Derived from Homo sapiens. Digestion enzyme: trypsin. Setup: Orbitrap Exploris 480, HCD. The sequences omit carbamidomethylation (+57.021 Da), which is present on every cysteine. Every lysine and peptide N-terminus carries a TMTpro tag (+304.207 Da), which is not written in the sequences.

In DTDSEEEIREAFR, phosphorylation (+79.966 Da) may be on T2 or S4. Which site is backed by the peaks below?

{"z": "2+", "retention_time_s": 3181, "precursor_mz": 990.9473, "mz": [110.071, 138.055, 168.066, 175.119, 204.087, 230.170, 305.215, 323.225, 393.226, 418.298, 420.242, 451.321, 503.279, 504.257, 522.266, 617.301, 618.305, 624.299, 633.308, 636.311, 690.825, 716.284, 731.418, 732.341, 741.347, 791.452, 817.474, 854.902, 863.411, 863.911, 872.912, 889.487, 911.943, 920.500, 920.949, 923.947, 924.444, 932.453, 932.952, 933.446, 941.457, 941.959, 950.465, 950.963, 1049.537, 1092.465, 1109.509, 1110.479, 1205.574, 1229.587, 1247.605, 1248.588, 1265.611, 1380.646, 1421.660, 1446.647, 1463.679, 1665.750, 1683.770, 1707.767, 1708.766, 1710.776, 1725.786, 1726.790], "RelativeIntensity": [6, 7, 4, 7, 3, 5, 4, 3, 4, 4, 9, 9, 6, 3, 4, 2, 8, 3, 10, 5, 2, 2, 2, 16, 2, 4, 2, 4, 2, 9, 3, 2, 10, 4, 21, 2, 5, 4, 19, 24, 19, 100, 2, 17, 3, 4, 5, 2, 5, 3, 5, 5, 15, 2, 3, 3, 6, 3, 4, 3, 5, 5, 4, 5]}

It is T2, and not S4, that fits y10^2+ at 633.308, y10 at 1265.611 and y11 at 1380.646. Localized to T2: DT(+79.97)DSEEEIREAFR.

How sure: high, 99%
Fragment annotation: precursor-H3PO4^2+ (941.959) | y12-H3PO4^2+ (732.341) | y10 (1265.611) | y10^2+ (633.308) | b1 (420.242) | b3-H3PO4 (618.305) | y1 (175.119) | b2-H3PO4 (503.279) | y12-H3PO4 (1463.679) | y10-H2O (1247.605) | y10-NH3 (1248.588) | y6 (791.452) | intact tag (305.215) | y4 (522.266) | y3 (393.226) | b12-H3PO4^2+ (854.902) | b7-H3PO4 (1092.465) | y7 (920.500) | y4-H2O (504.257) | y8 (1049.537) | y10-H2O^2+ (624.299) | y11 (1380.646) | y11^2+ (690.825) | b3 (716.284)